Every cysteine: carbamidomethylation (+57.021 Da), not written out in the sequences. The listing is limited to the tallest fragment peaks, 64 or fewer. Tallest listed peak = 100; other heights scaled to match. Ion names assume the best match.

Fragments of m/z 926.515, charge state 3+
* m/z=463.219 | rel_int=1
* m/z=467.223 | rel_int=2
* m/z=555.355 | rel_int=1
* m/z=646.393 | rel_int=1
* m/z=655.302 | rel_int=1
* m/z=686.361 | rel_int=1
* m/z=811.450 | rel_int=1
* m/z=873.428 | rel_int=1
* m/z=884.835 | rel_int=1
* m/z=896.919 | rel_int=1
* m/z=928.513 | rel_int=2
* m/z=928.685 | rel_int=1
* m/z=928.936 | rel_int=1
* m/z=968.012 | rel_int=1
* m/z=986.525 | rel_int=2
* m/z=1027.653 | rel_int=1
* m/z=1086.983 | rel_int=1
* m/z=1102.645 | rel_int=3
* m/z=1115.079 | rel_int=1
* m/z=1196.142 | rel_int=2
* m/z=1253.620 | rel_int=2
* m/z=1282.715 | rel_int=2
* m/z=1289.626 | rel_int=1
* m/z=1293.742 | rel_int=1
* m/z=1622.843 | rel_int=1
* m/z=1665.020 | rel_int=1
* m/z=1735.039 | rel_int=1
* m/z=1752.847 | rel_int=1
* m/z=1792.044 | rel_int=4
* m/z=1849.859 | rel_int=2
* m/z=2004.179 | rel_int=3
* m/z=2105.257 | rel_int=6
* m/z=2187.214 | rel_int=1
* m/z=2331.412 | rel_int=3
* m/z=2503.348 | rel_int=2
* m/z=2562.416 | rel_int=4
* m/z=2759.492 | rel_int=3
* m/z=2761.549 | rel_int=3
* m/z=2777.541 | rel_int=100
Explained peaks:
1027.653: y10
1293.742: y12
1735.039: y17
1792.044: y18
2004.179: y20
2105.257: y21
1102.645: y22^2
2562.416: y25
873.428: b8
986.525: b9
686.361: b14^2
968.012: b19^2
2503.348: b25
655.302: b6-18
1253.620: b13-17
2777.541: p
Ranking:
#1 SKDDQVTVIGAGVTLHEALAAAELLKK (90%)
Modified residues: none
Calculated mass: 2776.5335 Da
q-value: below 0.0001
Taxon: Homo sapiens
Residues whose order the peaks leave open: S1-K2, D3-Q5, A11-T14, H16-E17, A18-L19, A20-L25

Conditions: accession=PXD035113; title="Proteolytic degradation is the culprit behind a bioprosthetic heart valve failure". The sample comes from Homo sapiens. The enzyme used for digestion was trypsin. The data come from maXis.